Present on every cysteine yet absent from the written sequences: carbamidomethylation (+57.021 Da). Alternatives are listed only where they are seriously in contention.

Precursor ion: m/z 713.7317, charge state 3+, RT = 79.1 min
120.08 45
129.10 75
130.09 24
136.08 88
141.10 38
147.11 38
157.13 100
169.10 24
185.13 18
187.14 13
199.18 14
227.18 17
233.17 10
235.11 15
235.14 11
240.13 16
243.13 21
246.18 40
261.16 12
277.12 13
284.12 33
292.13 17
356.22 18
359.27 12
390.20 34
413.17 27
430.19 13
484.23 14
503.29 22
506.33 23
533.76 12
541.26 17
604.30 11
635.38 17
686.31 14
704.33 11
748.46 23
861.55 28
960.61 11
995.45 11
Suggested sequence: AIPADEKYQYVLLEFIVK, 99%
Mods: none; Mass error: +3.2 ppm; Intensity explained: 87%; Source protein: Outer membrane protein assembly factor BamA (TDE_2601, Q73JH4); Organism: Treponema denticola; Order not fixed by the main ion series: A1-I2, P3-Y10
Labelled peaks: 157.13: a2 | 136.08: imm. Y | 129.10: y1-H2O | 120.08: imm. F | 246.18: y2 | 147.11: y1 | 141.10: internal PA-CO | 390.20: internal LEF | 284.12: internal PAD | 861.55: y7 | 413.17: internal PADE | 130.09: y1-NH3 | 169.10: internal PA | 506.33: y4 | 748.46: y6 | 503.29: internal LLEF | 243.13: internal LE | 185.13: b2 | 356.22: internal LLE | 635.38: y5 | 541.26: internal PADEK | 227.18: internal LL | 292.13: internal YQ | 199.18: internal LL-CO | 277.12: internal EF | 359.27: y3 | 261.16: internal FI | 704.33: internal PADEKY | 960.61: y8 | 233.17: internal FI-CO

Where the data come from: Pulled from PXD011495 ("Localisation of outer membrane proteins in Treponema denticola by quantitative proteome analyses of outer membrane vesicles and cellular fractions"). In terms of species, the sample is from Treponema denticola ATCC 35405. Experimental condition: strain: ATCC 35405. Digestion enzyme: trypsin. Acquisition details: instrument Q Exactive, fragmentation HCD.